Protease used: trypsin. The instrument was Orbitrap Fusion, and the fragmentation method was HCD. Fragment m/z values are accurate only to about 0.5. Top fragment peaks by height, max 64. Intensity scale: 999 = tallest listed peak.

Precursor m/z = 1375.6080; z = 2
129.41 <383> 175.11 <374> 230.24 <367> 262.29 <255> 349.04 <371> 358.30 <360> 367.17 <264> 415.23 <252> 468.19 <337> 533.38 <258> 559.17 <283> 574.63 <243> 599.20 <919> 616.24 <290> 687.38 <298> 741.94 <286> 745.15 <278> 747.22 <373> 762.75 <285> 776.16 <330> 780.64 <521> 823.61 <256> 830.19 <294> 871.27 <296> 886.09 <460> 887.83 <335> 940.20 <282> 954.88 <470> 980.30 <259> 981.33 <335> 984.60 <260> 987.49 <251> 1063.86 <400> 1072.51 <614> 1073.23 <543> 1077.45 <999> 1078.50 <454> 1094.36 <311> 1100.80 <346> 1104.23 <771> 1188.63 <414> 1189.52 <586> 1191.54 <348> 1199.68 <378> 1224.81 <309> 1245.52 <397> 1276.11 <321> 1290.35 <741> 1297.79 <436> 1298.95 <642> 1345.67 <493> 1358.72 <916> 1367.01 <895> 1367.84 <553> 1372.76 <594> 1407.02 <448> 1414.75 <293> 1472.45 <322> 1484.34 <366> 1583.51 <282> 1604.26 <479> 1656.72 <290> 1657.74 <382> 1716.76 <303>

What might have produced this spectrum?
HQSDDYPHNPNTEDLSQFSYTVR
Estimated confidence: 98%

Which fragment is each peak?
{"1077.45": "b9-NH3", "1367.01": "p-H2O^2", "780.64": "y13^2", "886.09": "y15^2", "1078.50": "b9-NH3 isotope", "1188.63": "b20^2", "1199.68": "y20^2", "175.11": "y1", "1191.54": "b10", "1100.80": "y9", "468.19": "b4", "1094.36": "b9", "1656.72": "y14", "980.30": "b8", "987.49": "y8"}

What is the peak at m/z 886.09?
The peak at m/z 886.09 comes from y15^2, that is, the last 15 residues (NPNTEDLSQFSYTVR), charge 2+.